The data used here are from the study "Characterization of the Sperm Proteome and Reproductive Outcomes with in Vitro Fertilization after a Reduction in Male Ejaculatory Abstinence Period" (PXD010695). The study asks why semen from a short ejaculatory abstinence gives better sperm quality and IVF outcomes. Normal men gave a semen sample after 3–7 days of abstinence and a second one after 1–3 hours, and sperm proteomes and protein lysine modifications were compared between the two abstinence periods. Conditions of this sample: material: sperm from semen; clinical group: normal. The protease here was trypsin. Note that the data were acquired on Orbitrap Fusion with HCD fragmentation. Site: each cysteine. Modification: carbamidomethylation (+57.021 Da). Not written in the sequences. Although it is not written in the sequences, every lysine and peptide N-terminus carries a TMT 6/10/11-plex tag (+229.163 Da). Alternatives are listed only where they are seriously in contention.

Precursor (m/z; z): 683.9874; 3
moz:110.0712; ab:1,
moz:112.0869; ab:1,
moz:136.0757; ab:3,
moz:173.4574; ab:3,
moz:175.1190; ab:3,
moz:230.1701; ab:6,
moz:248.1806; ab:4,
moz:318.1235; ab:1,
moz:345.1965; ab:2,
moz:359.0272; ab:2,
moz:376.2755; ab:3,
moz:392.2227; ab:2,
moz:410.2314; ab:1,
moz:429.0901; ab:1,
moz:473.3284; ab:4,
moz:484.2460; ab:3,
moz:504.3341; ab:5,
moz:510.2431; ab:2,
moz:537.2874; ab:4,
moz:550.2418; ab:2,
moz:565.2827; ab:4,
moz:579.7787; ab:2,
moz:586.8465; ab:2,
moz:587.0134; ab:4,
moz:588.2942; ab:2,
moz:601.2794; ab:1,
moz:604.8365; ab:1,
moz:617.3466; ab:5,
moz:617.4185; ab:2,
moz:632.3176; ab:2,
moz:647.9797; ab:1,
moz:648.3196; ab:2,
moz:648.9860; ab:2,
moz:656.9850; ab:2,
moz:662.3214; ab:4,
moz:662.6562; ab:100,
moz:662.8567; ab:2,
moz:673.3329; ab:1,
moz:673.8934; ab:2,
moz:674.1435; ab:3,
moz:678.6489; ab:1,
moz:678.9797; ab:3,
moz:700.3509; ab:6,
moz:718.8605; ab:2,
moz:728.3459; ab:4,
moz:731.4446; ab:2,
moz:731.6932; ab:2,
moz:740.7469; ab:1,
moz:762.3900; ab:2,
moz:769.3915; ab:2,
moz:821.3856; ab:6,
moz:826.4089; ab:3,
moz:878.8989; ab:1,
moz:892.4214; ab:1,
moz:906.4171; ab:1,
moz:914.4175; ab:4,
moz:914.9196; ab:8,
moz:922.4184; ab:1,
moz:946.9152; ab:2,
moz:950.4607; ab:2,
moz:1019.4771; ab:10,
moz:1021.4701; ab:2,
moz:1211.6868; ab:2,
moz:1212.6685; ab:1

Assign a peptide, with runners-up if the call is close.
1. DGYYM(ox)RPCVLTNCR (confidence 0.99)

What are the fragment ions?
112.0869: imm. R-NH3
136.0757: imm. Y
175.1190: y1
230.1701: tag ion
318.1235: y2-NH3
345.1965: b1
510.2431: y8^2
537.2874: a3
550.2418: y4
565.2827: b3
579.7787: y9-NH3^2
588.2942: y9^2
662.6562: precursor-CH4SO^3
700.3509: a4
728.3459: b4
762.3900: y6
922.4184: y7
1019.4771: y8

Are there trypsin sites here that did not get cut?
No missed sites.